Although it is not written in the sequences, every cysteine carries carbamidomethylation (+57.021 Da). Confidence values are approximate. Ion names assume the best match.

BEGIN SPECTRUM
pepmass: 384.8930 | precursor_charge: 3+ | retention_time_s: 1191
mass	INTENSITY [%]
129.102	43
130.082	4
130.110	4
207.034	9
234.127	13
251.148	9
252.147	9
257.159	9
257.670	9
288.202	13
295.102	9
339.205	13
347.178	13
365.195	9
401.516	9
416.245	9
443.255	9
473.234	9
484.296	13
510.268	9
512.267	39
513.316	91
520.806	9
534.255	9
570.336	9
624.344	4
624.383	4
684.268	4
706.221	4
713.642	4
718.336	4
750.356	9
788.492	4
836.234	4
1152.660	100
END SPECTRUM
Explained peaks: 288.20: y2+; 513.32: y4+; 257.16: y4++; 788.49: y6+; 251.15: b2+; 365.20: b3+; 512.27: b4+; 624.38: y5-NH3+; 443.26: y7-NH3++; 347.18: b3-H2O+; 1152.66: precursor+; 339.21: internal PQI
Assignment: HINFKPQIR, 0.98
Error: +0.7 ppm
Share of listed intensity explained: 60%
Bond coverage: 5 of 8
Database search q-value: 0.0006
Source protein: Ribonuclease S-F11-like (LOC101495153, A0A1S2YKK9)
Neutral mass: 1151.657 Da

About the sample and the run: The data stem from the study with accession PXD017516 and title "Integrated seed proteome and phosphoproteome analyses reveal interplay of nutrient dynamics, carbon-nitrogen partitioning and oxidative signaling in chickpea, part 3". Sample species: Cicer arietinum. Phosphoproteome study of chickpea seeds across three sequential developmental phases (nutrient synthesis, accumulation and utilization), spanning the photoheterotrophic developing seed to mature and germinating seeds. TiO2-enriched phosphopeptides from each phase were analysed in triplicate. Enzyme: trypsin. Data acquired on TripleTOF 6600.